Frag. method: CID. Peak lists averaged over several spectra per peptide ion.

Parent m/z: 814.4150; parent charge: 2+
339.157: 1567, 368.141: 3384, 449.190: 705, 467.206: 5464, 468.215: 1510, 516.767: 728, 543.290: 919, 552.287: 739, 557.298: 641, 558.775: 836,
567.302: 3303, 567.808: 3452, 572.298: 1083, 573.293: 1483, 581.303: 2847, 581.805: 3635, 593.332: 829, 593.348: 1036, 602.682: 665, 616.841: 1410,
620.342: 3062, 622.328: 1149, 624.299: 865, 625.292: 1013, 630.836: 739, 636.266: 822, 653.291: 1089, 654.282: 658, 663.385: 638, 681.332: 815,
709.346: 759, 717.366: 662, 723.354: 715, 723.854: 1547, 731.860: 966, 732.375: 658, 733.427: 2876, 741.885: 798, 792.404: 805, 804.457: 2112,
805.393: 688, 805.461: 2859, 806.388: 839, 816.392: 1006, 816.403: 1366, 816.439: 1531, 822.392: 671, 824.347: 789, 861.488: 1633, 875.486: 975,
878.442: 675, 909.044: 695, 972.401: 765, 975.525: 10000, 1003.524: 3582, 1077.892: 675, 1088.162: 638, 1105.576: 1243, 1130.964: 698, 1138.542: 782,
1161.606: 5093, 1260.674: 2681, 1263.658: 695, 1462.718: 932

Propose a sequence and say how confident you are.
- AQGLHILAGNWVN[Deamidated]SF, very high, 99%

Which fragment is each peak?
368.141 (y3), 449.190 (y4-H2O), 467.206 (y4), 468.215 (y4 isotope), 572.298 (b11-H2O(2+)), 581.303 (b11(2+)), 581.805 (b11(2+) isotope), 620.342 (b6), 622.328 (b12-NH3(2+)), 630.836 (b12(2+)), 636.266 (y5-NH3), 653.291 (y5), 723.354 (b14-NH3(2+)), 731.860 (b14(2+)), 733.427 (b7), 804.457 (b8), 805.393 (parent-H2O(2+)), 824.347 (y7), 861.488 (b9), 975.525 (b10), 1161.606 (b11), 1260.674 (b12), 1462.718 (b14)